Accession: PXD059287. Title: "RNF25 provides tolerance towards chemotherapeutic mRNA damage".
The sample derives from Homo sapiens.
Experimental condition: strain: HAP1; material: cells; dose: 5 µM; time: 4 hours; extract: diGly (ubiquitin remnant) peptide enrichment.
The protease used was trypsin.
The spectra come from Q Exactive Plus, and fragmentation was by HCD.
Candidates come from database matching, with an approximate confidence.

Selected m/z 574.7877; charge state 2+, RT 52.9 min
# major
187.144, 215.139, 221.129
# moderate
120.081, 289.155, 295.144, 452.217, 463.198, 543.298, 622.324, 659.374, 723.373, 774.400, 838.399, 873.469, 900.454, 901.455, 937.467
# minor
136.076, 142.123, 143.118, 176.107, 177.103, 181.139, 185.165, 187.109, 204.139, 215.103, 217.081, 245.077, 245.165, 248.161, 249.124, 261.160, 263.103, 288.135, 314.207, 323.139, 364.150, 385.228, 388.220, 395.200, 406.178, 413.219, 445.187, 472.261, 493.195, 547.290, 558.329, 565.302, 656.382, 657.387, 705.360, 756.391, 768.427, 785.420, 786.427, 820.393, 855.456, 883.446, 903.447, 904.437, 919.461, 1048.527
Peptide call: TFDEIASGFR(+6) - 0.95
Mods: a heavy SILAC label on R10
Elemental formula: C45[13C]6H75N13O17
Monoisotopic mass: 1147.5605 Da
Precursor error: +0.3 ppm
Share of listed intensity explained: 21%
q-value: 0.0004
Species: Homo sapiens
Order not fixed by the main ion series: T1-F2, G8-F9
Annotated peaks: y(1) +R(+6) at 181.139; y(3) +GF at 385.228; y(4) +S at 472.261; y(5) +A at 543.298; y(6) +I at 656.382; y(7) +E at 785.420; y(8) +D at 900.454; b(2) +TF at 249.124; b(3) +D at 364.150; b(4) +E at 493.195; a(2) at 221.129; immonium F at 120.081